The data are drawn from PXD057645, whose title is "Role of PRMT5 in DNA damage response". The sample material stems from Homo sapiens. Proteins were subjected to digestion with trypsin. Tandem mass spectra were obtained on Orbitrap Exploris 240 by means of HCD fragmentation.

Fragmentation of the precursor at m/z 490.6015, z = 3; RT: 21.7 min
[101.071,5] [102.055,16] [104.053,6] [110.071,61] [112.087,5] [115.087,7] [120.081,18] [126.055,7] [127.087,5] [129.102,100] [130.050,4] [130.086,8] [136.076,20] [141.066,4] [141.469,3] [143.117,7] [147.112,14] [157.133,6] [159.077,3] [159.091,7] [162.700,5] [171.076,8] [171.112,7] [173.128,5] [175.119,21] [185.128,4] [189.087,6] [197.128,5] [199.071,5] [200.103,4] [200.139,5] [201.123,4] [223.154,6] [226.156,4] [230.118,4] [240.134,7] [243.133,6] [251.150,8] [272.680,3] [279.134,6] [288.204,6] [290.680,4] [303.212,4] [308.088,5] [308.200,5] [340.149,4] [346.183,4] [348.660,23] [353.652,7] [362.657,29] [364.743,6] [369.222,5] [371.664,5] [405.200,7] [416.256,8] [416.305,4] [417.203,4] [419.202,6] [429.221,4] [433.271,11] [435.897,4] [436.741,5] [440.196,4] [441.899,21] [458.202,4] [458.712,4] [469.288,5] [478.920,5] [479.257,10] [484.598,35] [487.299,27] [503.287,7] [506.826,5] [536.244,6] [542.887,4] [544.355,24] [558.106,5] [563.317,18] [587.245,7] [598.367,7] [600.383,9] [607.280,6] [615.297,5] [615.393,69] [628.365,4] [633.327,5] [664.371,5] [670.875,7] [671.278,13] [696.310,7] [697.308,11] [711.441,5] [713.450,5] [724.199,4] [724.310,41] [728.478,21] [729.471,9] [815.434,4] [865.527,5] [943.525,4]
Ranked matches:
#1 ESKMEHLAQLRK, very strong, 99%
PTMs: none; Theoretical neutral mass: 1468.7820 Da; Precursor mass error: +0.4 ppm; Share of listed intensity explained: 57%; Backbone bonds with an ion: 9 of 11; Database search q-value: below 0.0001; Measured neutral mass: 1468.783 Da
Interpreted peaks: 101.071 immonium Q; 102.055 a1; 104.053 immonium M; 110.071 immonium H; 112.087 immonium R-NH3; 129.102 y1-H2O; 130.086 y1-NH3; 147.112 y1; 157.133 int(LA-CO); 185.128 int(LA); 189.087 a2; 199.071 b2-H2O; 200.103 int(AQ); 200.139 y3-NH3²⁺; 223.154 int(HL-CO); 251.150 int(HL); 272.680 y4²⁺; 303.212 y2; 308.200 y5²⁺; 362.657 b6-H2O²⁺; 364.743 y6²⁺; 371.664 b6²⁺; 416.305 y3; 419.202 b7-H2O²⁺; 433.271 y7²⁺; 458.202 b4-H2O; 469.288 int(AQLR); 484.598 parent-H2O³⁺; 544.355 y4; 563.317 y9²⁺; 587.245 b5-H2O; 598.367 y5-NH3; 615.393 y5; 670.875 y11²⁺; 711.441 y6-NH3; 724.310 b6-H2O; 728.478 y6; 865.527 y7